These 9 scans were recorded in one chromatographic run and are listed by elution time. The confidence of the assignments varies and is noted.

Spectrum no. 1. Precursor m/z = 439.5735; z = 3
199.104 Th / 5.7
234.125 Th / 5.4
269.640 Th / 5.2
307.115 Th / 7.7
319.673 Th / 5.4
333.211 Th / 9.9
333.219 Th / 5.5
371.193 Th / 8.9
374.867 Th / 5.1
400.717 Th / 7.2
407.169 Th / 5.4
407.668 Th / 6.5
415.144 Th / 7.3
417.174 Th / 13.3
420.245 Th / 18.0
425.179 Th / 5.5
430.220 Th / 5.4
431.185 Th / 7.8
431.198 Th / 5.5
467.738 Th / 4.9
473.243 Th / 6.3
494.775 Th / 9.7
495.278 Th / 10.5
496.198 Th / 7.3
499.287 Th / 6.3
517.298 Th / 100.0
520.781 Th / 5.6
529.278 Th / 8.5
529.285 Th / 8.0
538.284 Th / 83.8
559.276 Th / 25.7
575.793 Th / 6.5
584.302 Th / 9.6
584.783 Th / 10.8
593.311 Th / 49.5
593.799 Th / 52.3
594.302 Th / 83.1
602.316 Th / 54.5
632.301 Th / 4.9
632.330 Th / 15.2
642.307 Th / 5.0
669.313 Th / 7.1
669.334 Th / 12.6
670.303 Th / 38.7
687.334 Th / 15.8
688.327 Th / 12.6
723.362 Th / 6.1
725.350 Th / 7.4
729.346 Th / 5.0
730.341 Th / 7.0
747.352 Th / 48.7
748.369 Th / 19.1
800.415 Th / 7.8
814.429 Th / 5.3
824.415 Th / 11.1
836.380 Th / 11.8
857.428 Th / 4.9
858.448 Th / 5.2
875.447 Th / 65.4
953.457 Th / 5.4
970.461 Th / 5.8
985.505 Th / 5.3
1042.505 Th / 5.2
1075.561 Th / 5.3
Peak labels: 333.211 -> y3 +VSK, 420.245 -> y4 +S, 517.298 -> y5 +P, 632.330 -> y6 +D, 747.352 -> y7 +D, 875.447 -> y8 +K, 494.775 -> y9(2+) +L, 1075.561 -> y10 +S, 538.284 -> y10(2+), 602.316 -> y11(2+) +Q, 800.415 -> b7, 400.717 -> b7(2+), 499.287 -> y5-H2O, 729.346 -> y7-H2O, 857.428 -> y8-H2O, 529.278 -> y10-H2O(2+), 593.311 -> y11-H2O(2+), 593.799 -> y11-NH3(2+), 371.193 -> int. PSVS, 415.144 -> int. DDPS, 495.278 -> y9(2+) isotope
Peptide matches:
1. IQSLKDDPSVSK (99%)
Mass error: +0.2 ppm
Share of listed intensity explained: 56%
Cleavages seen: 9 of 11
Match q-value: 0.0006
Protein's organism: Staphylococcus aureus
Order not fixed by the main ion series: V10-K12

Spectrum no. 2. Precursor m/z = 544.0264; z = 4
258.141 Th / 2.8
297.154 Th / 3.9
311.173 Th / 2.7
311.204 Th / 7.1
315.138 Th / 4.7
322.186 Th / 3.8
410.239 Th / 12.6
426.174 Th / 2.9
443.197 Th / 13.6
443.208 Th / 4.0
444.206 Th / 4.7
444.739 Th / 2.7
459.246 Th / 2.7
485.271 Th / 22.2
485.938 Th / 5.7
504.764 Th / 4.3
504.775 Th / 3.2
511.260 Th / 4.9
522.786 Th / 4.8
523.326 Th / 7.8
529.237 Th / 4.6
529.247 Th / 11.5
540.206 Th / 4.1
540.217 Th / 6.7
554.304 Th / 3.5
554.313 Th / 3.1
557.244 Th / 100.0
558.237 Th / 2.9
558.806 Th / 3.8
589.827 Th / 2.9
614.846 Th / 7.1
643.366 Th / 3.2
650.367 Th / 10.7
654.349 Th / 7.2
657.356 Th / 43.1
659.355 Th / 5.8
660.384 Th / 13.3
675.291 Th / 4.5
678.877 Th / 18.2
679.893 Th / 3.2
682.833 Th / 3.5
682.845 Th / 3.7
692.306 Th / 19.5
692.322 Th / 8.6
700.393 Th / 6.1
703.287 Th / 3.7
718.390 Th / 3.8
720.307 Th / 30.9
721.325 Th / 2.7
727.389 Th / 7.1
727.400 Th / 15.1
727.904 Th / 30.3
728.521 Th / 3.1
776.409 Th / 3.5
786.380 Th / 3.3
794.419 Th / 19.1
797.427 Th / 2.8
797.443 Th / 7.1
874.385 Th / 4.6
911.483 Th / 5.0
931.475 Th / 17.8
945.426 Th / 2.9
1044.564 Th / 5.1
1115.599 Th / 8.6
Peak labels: 657.356 -> y6, 794.419 -> y7 +H, 931.475 -> y8 +H, 1044.564 -> y9 +I, 522.786 -> y9(2+), 1115.599 -> y10 +A, 614.846 -> y11(2+) +I, 410.239 -> y11(3+), 650.367 -> y12(2+) +A, 678.877 -> y13(2+) +G, 727.400 -> y14(2+) +P, 485.271 -> y14(3+), 315.138 -> b2 +[+43.0058]-RD, 443.197 -> b3 +Q, 557.244 -> b4 +N, 720.307 -> b5 +Y, 874.385 -> b7 +PG, 945.426 -> b8 +A, 258.141 -> y2-H2O, 776.409 -> y7-H2O, 718.390 -> y14-H2O(2+), 426.174 -> b3-NH3, 540.217 -> b4-NH3, 703.287 -> b5-NH3, 529.247 -> a4, 311.173 -> int. PNV, 322.186 -> int. AIH, 459.246 -> int. AIHH, 523.326 -> int. PGAIAI
Peptide matches:
1. [+43.0058]-RDQNYPGAIAIHHPNVAEK (85%)
2. something unlisted (15%)
Mass error: -2.7 ppm
Share of listed intensity explained: 66%
Cleavages seen: 12 of 18
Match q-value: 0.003
Protein's organism: Achromobacter lyticus
Order not fixed by the main ion series: R1-D2, P14-K19

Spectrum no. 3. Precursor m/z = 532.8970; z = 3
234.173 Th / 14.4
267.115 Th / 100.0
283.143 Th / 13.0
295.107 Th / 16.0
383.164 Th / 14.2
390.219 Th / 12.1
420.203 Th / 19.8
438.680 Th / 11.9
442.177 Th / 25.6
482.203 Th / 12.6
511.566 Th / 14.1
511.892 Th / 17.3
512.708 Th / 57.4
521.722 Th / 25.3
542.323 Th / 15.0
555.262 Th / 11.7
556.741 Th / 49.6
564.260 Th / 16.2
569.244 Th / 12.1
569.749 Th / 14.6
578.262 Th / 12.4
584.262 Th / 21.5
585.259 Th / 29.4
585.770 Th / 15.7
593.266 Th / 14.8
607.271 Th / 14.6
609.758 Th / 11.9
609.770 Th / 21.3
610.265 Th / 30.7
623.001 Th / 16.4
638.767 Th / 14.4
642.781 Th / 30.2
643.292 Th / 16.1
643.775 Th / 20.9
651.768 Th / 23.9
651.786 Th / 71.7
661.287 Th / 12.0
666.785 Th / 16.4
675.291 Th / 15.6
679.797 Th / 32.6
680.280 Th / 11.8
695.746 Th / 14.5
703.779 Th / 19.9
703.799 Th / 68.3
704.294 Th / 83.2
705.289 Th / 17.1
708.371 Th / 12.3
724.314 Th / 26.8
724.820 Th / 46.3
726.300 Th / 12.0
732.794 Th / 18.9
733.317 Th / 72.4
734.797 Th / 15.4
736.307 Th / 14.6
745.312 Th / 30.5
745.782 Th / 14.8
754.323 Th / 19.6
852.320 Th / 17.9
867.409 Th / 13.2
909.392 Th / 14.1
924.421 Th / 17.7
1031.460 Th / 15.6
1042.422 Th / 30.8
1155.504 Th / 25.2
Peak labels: 1042.422 -> y10, 521.722 -> y10(2+), 1155.504 -> y11 +L, 578.262 -> y11(2+), 651.786 -> y12(2+) +F, 733.317 -> y13(2+) +Y, 295.107 -> b2 +MY, 442.177 -> b3 +F, 555.262 -> b4 +L, 609.758 -> b10(2+), 675.291 -> b11(2+) +M, 703.799 -> b12(2+) +G, 754.323 -> b13(2+) +T, 852.320 -> y8-H2O, 512.708 -> y10-H2O(2+), 569.244 -> y11-H2O(2+), 642.781 -> y12-H2O(2+), 724.314 -> y13-H2O(2+), 745.312 -> b13-H2O(2+), 267.115 -> a2, 569.749 -> y11-H2O(2+) isotope, 704.294 -> b12(2+) isotope, 724.820 -> y13-H2O(2+) isotope
Peptide matches:
1. MYFLTAHHC[+57.0215]GMGTA (99%)
Mass error: +0.5 ppm
Share of listed intensity explained: 53%
Cleavages seen: 8 of 13
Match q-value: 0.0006
Protein's organism: Achromobacter lyticus
Order not fixed by the main ion series: T5-G10

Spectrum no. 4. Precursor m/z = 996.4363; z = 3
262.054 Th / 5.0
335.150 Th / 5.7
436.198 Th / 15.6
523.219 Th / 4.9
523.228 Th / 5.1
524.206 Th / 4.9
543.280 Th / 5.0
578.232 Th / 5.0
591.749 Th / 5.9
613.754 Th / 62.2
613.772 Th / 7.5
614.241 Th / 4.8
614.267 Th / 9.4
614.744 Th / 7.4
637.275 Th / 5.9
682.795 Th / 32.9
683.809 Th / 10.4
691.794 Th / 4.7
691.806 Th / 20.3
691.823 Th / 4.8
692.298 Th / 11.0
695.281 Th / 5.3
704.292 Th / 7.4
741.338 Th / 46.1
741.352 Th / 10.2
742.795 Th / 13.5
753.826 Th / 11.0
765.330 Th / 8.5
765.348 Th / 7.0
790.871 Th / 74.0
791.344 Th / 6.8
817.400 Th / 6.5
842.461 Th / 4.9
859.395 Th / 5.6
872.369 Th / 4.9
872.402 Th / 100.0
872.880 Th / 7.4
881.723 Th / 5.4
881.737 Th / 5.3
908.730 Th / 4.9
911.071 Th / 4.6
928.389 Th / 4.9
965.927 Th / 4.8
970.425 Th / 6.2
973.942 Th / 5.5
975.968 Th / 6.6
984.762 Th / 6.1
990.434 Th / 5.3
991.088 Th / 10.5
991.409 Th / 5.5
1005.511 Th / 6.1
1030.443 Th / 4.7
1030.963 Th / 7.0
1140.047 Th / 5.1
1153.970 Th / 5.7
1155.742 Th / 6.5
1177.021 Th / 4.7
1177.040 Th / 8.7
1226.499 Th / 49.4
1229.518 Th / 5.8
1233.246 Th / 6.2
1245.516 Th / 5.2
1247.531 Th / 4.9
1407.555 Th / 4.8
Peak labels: 335.150 -> y2 +C[+57.0215]R, 436.198 -> y3 +T, 523.228 -> y4 +S, 637.275 -> y5 +N, 765.330 -> y6 +Q, 928.389 -> y7 +Y, 1407.555 -> y10 +YW[+15.9949]N, 704.292 -> y10(2+), 753.826 -> y11(2+) +V, 591.749 -> b12(2+), 691.806 -> b14(2+) +SI, 741.338 -> b15(2+) +V, 790.871 -> b16(2+) +V, 872.402 -> b17(2+) +Y, 1030.443 -> b19(2+) +W[+15.9949]N, 1226.499 -> y9-H2O, 613.754 -> y9-H2O(2+), 614.241 -> y9-NH3(2+), 695.281 -> y10-H2O(2+), 965.927 -> y16-NH3(2+), 682.795 -> b14-H2O(2+), 990.434 -> precursor-H2O(3+)
Peptide matches:
1. HHC[+57.0215]GMGTASTAASIVVYW[+15.9949]NYQNSTC[+57.0215]R (85%)
2. something unlisted (15%)
Mass error: -1.3 ppm
Share of listed intensity explained: 64%
Cleavages seen: 11 of 25
Protein's organism: Achromobacter lyticus
Order not fixed by the main ion series: H1-A12, S13-I14, W18-N19, C25-R26

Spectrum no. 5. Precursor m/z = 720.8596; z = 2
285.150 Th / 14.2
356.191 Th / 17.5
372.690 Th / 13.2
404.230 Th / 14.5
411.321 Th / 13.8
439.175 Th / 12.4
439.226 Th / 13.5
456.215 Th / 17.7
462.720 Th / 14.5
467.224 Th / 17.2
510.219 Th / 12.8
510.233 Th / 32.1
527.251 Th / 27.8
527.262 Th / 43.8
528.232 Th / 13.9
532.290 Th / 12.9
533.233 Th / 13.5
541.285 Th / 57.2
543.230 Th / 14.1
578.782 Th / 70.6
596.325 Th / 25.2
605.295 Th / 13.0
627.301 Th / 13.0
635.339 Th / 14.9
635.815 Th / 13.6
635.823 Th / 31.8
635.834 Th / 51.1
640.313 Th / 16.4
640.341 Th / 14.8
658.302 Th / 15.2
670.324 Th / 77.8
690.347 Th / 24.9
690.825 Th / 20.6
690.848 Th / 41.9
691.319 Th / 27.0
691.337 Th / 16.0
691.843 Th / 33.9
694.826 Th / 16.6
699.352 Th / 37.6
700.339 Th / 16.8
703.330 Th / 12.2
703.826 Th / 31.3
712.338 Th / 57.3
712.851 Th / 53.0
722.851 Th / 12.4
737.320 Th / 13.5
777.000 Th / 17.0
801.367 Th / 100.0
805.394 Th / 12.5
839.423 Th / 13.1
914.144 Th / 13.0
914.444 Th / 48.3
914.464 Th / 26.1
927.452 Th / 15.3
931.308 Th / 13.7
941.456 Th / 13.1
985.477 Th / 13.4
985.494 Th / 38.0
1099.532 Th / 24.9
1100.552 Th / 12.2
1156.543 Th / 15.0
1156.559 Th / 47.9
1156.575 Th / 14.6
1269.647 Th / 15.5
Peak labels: 404.230 -> y4, 541.285 -> y5 +H, 670.324 -> y6 +E, 801.367 -> y7 +M, 914.444 -> y8 +I, 985.494 -> y9 +A, 1099.532 -> y10 +N, 1156.559 -> y11 +G, 578.782 -> y11(2+), 1269.647 -> y12 +I, 456.215 -> b4, 527.262 -> b5 +A, 640.341 -> b6 +I, 510.233 -> b5-NH3, 712.338 -> precursor-NH3(2+), 356.191 -> int. IGNA
Peptide matches:
1. [+43.0058]-QIGNAIMEHTGAR (90%)
Mass error: +7.4 ppm
Share of listed intensity explained: 42%
Cleavages seen: 9 of 12
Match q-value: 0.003
Protein's organism: Candidatus Lokiarchaeum
Order not fixed by the main ion series: T10-R13

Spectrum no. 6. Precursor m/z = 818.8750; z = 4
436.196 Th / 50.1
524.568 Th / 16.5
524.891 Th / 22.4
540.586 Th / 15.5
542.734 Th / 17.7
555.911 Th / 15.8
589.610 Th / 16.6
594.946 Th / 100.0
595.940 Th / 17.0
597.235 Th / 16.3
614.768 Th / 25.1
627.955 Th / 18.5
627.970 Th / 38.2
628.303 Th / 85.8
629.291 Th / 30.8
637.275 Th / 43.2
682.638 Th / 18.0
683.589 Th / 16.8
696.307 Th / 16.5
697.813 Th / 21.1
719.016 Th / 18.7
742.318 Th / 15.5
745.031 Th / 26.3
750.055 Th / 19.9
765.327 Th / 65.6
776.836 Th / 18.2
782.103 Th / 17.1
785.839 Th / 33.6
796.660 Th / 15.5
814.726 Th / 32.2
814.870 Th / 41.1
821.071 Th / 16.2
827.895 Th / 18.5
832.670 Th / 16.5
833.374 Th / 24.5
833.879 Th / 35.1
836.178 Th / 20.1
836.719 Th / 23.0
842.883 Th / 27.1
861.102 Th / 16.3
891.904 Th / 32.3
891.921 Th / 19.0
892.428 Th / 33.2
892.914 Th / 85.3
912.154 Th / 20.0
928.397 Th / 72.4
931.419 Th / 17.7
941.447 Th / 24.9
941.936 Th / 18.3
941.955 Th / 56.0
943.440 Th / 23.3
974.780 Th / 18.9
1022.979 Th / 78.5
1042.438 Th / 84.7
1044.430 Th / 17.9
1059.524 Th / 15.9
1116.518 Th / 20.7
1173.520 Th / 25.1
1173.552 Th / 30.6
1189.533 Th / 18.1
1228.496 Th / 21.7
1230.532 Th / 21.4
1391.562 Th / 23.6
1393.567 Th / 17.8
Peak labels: 436.196 -> y3 +TC[+57.0215]R, 637.275 -> y5 +NS, 765.327 -> y6 +Q, 928.397 -> y7 +Y, 1042.438 -> y8 +N, 1228.496 -> y9 +W, 614.768 -> y9(2+), 1391.562 -> y10 +Y, 696.307 -> y10(2+), 742.318 -> b15(2+), 785.839 -> b16(2+) +S, 891.921 -> b18(2+) +IV, 594.946 -> b18(3+), 941.447 -> b19(2+) +V, 627.970 -> b19(3+), 1022.979 -> b20(2+) +Y, 836.719 -> b23(3+) +WNY, 842.883 -> y13-H2O(2+), 697.813 -> b14-H2O(2+), 776.836 -> b16-H2O(2+), 833.374 -> b17-H2O(2+), 833.879 -> b17-H2O(2+) isotope, 892.428 -> b18(2+) isotope
Peptide matches:
1. LTAHHC[+57.0215]GM[+15.9949]GTASTAASIVVYWNYQNSTC[+57.0215]R (70%)
2. LTAH[+15.9949]HC[+57.0215]GMGTASTAASIVVYWNYQNSTC[+57.0215]R (10%)
3. LTAHH[+15.9949]C[+57.0215]GMGTASTAASIVVYWNYQNSTC[+57.0215]R (10%)
Positional isomers that this scan does not fully resolve.
Protein's organism: Achromobacter lyticus

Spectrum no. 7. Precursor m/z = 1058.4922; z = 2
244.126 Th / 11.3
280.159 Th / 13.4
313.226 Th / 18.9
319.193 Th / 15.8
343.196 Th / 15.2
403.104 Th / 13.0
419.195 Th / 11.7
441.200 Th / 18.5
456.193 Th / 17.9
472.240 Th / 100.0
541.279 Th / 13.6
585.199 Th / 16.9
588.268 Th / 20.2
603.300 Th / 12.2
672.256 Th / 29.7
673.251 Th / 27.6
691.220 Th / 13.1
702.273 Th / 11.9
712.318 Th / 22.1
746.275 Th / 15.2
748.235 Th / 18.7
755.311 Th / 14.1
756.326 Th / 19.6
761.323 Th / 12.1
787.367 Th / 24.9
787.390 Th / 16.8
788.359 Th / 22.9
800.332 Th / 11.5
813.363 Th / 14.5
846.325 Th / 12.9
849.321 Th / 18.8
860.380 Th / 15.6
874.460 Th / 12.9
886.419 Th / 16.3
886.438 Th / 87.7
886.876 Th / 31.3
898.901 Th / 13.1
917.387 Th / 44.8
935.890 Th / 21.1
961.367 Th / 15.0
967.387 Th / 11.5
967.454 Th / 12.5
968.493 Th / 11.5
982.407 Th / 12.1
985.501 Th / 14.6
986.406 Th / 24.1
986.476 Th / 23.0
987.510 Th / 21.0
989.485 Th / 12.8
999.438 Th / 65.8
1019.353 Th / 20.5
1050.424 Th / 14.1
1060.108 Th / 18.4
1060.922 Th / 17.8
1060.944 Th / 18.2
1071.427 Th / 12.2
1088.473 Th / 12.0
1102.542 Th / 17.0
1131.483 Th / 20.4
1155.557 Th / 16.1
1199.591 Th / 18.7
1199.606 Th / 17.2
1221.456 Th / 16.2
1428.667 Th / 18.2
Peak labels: 472.240 -> y4, 917.387 -> y8, 1131.483 -> y10 +DV, 1428.667 -> y13 +VVV, 787.367 -> b7, 886.438 -> b8 +V, 985.501 -> b9 +V, 1199.591 -> b11 +DV, 999.438 -> y9-NH3, 441.200 -> int. DPEV
Peptide matches:
1. TPEVTC[+57.0215]VVVDVSQDDPEVQ (70%)
2. something unlisted (30%)

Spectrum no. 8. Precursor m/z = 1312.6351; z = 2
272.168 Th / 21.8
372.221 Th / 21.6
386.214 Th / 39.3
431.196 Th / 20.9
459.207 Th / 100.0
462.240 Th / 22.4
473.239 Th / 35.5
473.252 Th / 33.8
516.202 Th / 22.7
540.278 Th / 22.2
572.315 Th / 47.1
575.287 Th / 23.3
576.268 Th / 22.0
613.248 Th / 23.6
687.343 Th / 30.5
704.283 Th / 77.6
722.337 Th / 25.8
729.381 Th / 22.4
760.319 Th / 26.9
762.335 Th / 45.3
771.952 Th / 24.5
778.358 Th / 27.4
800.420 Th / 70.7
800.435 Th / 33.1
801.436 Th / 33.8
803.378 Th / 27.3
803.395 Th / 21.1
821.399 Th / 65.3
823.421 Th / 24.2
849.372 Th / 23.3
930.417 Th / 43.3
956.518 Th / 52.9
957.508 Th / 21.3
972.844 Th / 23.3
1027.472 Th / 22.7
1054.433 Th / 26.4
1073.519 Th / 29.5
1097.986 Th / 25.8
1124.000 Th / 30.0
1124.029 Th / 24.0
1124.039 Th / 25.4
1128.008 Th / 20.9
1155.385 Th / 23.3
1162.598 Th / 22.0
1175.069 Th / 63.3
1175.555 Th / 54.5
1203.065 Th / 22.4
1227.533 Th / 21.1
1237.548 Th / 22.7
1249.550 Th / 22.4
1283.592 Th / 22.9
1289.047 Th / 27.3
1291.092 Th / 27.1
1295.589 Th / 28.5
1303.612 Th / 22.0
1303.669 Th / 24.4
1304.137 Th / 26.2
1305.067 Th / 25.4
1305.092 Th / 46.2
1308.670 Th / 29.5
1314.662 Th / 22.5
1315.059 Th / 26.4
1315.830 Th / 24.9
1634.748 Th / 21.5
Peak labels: 272.168 -> y2 +PR, 386.214 -> y3 +N, 473.252 -> y4 +S, 572.315 -> y5 +V, 687.343 -> y6 +D, 800.420 -> y7 +L, 956.518 -> y9 +GV, 1073.519 -> y20(2+), 1124.029 -> y21(2+) +T, 722.337 -> b7, 821.399 -> b8 +V, 576.268 -> b5-H2O, 803.395 -> b8-H2O, 1303.612 -> precursor-H2O(2+), 1304.137 -> precursor-NH3(2+)
Peptide matches:
1. IYTTN[+0.9840]GAVADYFSTYGVLDVSNPR (80%)
2. something unlisted (20%)

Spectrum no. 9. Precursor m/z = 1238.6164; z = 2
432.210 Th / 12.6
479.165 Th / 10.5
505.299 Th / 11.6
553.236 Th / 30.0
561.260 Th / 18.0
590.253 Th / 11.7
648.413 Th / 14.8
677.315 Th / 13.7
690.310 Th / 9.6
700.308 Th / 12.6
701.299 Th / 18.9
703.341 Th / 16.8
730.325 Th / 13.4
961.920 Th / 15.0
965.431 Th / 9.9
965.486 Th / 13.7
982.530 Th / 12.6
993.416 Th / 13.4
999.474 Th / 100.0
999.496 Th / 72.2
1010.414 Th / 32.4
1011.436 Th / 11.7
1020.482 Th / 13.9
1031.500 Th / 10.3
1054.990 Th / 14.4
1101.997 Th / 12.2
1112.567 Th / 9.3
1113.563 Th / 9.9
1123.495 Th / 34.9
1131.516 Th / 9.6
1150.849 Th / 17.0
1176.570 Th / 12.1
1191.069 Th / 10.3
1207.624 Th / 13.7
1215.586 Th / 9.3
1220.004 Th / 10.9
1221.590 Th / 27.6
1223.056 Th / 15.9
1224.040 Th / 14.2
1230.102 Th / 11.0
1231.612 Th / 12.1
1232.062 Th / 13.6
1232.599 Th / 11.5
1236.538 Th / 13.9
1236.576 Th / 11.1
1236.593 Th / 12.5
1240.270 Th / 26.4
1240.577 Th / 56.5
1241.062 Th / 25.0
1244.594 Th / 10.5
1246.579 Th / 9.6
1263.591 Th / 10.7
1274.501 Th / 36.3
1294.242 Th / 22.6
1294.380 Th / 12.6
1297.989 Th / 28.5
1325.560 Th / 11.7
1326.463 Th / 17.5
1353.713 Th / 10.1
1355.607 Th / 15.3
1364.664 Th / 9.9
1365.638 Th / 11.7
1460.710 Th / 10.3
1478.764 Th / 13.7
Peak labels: 561.260 -> y4, 999.496 -> y8, 1112.567 -> y9 +L, 1353.713 -> y11 +LQ, 1010.414 -> b8, 1123.495 -> b9 +I, 1236.593 -> b10 +L, 1364.664 -> b11 +Q, 553.236 -> b5-H2O, 700.308 -> b6-H2O, 701.299 -> b6-NH3, 1460.710 -> b12-NH3, 1230.102 -> precursor-NH3(2+), 1113.563 -> y9 isotope
Peptide matches:
1. EQQNAFYEILQLPNLNEEQR (40%)
2. something unlisted (60%)

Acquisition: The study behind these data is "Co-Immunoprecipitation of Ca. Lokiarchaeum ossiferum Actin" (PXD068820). The sample derives from Candidatus Lokiarchaeum ossiferum. Protein digestion was performed with trypsin. Acquisition was done on timsTOF HT.